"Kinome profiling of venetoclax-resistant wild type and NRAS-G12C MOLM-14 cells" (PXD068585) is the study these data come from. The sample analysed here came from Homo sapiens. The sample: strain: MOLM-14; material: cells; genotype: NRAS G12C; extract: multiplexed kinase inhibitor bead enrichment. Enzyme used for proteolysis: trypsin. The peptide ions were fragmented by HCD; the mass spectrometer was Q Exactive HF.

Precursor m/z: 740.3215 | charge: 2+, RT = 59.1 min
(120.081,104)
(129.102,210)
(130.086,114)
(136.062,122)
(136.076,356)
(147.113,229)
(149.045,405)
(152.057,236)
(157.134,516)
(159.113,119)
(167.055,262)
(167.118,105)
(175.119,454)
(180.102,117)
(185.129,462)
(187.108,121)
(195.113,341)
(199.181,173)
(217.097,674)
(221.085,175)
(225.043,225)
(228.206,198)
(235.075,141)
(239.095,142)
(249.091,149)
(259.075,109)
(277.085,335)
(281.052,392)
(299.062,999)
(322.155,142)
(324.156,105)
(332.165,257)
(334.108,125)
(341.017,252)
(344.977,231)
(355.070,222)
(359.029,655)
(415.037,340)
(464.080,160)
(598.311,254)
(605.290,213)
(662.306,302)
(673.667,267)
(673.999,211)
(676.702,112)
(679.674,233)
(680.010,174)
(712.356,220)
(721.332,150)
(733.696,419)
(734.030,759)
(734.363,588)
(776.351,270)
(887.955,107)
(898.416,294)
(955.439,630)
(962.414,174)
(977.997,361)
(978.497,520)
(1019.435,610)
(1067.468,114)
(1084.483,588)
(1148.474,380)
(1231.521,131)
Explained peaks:
157.134	a2+
167.118	b2-H2O+
175.119	y1+
185.129	b2+
322.155	y2+
332.165	b3+
334.108	internal M(ox)EG
598.311	y5-CH4SO+
605.290	y4+
662.306	y5+
712.356	y6-CH4SO+
776.351	y6+
898.416	y8-CH4SO+
955.439	y9-CH4SO+
962.414	y8+
1019.435	y9+
1084.483	y10-CH4SO+
1148.474	y10+
1231.521	y11-CH4SO+
Proposed peptides:
1. ALM(ox)EGGENGPWM(ox)R	almost certain
Calculated mass: 1478.6282 Da
Bond coverage: 9 of 12
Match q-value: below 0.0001
Protein: Acyl-CoA dehydrogenase family member 10 (ACAD10, Q6JQN1)
Residues: 78-90
Species: Homo sapiens